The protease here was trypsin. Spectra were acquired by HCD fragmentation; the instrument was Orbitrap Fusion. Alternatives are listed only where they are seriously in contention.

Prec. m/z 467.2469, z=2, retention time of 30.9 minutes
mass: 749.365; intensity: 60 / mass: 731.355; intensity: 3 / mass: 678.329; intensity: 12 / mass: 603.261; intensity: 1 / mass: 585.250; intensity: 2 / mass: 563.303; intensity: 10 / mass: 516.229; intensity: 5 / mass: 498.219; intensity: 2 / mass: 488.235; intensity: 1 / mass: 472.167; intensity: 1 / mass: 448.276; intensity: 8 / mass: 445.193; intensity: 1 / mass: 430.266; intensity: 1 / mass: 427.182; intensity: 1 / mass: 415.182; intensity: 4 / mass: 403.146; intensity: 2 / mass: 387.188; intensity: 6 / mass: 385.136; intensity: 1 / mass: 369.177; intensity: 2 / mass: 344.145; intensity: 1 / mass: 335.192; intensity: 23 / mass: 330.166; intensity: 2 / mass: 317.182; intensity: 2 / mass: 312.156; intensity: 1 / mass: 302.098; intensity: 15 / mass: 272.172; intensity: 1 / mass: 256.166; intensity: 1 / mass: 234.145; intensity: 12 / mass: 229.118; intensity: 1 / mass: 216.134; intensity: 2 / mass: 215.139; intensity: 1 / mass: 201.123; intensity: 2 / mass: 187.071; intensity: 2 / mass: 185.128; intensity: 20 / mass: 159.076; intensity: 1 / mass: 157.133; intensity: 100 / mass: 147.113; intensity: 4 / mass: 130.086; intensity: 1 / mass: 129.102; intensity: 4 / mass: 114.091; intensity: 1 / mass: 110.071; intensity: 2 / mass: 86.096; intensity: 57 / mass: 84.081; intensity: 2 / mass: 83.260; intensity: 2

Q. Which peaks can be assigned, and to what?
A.
84.081: Imm-K-17
86.096: Imm-L/I
129.102: y1-18
130.086: y1-17
147.113: y1
157.133: a2
159.076: int(AD-28)
185.128: b2
187.071: int(AD)
201.123: int(DI-28)
215.139: int(IT)
216.134: y2-18
229.118: int(DI)
234.145: y2
256.166: b3
302.098: int(ADD)
312.156: int(DIT-18)
317.182: y3-18
330.166: int(DIT)
335.192: y3
344.145: int(DDI)
415.182: int(IADD)
430.266: y4-18
445.193: int(DDIT)
448.276: y4
563.303: y5
678.329: y6
731.355: y7-18
749.365: y7

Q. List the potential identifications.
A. AIADDITSK
Conf.: near certain

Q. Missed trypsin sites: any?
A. None present.

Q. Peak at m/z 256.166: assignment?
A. Ion: b3. m/z: 256.166. Corresponds to the first 3 residues (AIA), charge 1+.

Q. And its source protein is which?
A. Cytochrome b6 (petB, P56773), residues 16 to 24.

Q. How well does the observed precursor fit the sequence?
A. -2.4 ppm, based on a calculated m/z of 467.2480.